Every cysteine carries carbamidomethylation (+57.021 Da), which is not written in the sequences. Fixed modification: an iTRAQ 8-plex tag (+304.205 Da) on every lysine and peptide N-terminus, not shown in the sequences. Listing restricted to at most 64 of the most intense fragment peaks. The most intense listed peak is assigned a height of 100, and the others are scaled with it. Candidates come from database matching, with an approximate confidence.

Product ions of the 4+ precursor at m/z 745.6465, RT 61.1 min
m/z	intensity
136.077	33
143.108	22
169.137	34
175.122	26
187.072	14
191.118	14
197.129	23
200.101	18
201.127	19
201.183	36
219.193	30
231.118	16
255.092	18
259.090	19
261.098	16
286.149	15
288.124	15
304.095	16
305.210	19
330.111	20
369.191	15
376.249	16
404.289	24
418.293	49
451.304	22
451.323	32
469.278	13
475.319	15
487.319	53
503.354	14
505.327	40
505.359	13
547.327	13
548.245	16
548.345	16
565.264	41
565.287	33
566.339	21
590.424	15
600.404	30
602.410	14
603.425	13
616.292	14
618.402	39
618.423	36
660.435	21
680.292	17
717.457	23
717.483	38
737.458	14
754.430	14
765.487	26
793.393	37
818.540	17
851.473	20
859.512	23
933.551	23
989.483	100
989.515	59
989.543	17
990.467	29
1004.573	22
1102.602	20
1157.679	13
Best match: LSLVTNAQGEVMESLLPVLDNFER at M+1
Confidence: about even
Could also be: LSLVTN[+0.9840]AQGEVMESLLPVLDNFER (less likely)
The 1 Da shift has two readings: isotope or deamidation.
Assignments for the first candidate: 175.122 [y1], 286.149 [y2-18], 418.293 [b1], 487.319 [b2-18], 505.327 [b2], 548.245 [y4-17], 565.264 [y4], 590.424 [a3], 600.404 [b3-18], 618.423 [b3], 680.292 [y5], 717.483 [b4], 793.393 [y6], 818.540 [b5], 989.515 [y8], 1102.602 [y9]

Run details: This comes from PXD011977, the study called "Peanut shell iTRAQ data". The sample was obtained from Arachis hypogaea. Conditions of this sample: run type: fraction series; material: shell; extract: high-pH reversed-phase peptide fraction; itraq channels: mixed treatment conditions. Protease: trypsin. Which instrument? TripleTOF 5600.